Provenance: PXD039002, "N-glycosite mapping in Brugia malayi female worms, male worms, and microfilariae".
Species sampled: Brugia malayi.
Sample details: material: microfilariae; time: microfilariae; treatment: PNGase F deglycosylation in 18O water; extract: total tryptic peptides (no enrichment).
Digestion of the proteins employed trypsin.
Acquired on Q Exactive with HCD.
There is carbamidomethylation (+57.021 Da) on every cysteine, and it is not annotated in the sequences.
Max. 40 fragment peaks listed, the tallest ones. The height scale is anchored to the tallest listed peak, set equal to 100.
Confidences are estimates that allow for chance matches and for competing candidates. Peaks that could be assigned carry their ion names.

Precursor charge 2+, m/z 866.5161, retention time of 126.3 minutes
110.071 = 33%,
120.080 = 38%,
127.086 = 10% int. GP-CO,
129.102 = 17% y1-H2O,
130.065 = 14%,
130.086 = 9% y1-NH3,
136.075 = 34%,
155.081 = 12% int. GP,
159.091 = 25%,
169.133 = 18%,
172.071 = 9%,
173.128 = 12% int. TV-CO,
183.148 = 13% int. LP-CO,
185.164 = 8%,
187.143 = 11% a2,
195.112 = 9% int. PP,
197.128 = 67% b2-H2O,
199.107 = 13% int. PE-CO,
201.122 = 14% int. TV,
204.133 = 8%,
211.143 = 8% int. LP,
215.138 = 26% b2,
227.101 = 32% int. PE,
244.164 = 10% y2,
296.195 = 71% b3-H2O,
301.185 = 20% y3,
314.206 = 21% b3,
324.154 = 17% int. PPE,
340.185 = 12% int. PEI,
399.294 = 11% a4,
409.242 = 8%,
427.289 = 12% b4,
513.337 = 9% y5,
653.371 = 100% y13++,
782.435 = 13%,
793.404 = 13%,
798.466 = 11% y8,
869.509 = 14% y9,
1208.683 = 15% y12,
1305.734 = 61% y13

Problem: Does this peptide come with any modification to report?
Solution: None to report.

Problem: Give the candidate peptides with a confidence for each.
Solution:
1) LTVLPPEIAGLDLVGPK: 0.99

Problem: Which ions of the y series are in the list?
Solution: y2, y3, y5, y8, y9, y12 and y13.

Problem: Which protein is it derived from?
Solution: BMA-RSU-1 (Bma-rsu-1, A0A1I9G0Z3), residues 194 to 210.

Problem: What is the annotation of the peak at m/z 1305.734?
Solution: Peak at m/z 1305.734, assigned y13: the last 13 residues (PPEIAGLDLVGPK), charge 1+.